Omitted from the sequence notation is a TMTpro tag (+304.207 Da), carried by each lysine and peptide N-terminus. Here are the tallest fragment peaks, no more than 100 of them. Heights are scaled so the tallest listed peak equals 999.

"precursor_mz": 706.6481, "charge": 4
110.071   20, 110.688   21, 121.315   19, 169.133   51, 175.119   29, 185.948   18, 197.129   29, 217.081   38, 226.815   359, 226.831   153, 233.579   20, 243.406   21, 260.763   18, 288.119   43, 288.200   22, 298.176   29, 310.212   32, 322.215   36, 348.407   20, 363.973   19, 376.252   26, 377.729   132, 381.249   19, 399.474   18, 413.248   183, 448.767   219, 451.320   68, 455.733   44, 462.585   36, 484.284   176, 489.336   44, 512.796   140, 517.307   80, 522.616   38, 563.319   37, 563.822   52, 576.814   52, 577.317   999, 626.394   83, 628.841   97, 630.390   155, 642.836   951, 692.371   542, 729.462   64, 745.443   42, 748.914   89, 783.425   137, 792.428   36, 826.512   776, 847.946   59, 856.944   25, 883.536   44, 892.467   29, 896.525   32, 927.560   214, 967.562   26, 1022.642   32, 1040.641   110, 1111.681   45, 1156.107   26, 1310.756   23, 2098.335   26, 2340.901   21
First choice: ALHQAAAGEMVLSEALTPVLAASLR (secure)
Elemental formula: C118[13C]7H212N32[15N]2O37S; Calculated mass: 2822.5649 Da; Matched intensity: 81%; Cleavages seen: 22 of 24; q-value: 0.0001; Observed mass: 2822.563 Da
Interpreted peaks:
mz,ion
577.317,b9++
642.836,b10++
826.512,y8
692.371,b11++
448.767,b6++
927.560,y9
413.248,b5++
484.284,b7++
630.390,y6
512.796,b8++
783.425,b13-H2O++
377.729,b4++
1040.641,y10
748.914,b12++
626.394,b3
517.307,y5
729.462,y7
847.946,b14-H2O++
169.133,internal-PV-CO
1111.681,y11
489.336,b2
288.119,internal-SEA
217.081,internal-SE
792.428,b13++
310.212,internal-PVL
1022.642,y10-H2O
896.525,b6
892.467,b15++
175.119,y1
197.129,internal-PV
298.176,internal-TPV
376.252,b1
967.562,b7
856.944,b14++
288.200,y2
110.071,imm. H
381.249,internal-PVLA

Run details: The enzyme used for digestion was trypsin. Mass spectrometer: Orbitrap Fusion Lumos.